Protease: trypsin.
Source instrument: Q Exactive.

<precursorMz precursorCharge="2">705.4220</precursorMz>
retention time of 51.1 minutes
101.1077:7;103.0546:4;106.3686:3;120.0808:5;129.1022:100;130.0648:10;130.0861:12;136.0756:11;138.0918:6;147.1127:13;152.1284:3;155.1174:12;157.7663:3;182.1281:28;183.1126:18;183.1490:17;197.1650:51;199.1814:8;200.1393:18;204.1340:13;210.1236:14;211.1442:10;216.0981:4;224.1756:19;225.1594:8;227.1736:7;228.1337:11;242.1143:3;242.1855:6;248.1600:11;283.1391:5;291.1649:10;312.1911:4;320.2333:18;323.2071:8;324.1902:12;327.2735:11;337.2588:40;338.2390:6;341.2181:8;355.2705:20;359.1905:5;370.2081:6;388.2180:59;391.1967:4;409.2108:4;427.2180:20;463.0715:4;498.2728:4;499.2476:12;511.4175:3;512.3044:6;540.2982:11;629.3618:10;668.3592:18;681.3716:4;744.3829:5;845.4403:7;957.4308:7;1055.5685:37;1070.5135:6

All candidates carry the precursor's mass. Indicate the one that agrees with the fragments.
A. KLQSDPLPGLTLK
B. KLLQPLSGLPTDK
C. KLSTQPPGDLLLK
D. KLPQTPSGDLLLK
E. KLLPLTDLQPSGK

Candidate E.

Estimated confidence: very high
Fragment annotation: 101.1077 (a1), 129.1022 (y1-H2O), 130.0861 (y1-NH3), 147.1127 (y1), 204.1340 (y2), 224.1756 (b2-H2O), 225.1594 (b2-NH3), 242.1143 (int(PSG)), 242.1855 (b2), 291.1649 (y3), 312.1911 (int(PLT)), 327.2735 (a3), 337.2588 (b3-H2O), 338.2390 (b3-NH3), 355.2705 (b3), 370.2081 (y4-H2O), 388.2180 (y4), 427.2180 (int(PLTD)), 498.2728 (y5-H2O), 499.2476 (y5-NH3), 540.2982 (int(PLTDL)), 629.3618 (y6), 668.3592 (int(PLTDLQ)), 744.3829 (y7), 845.4403 (y8), 1055.5685 (y10)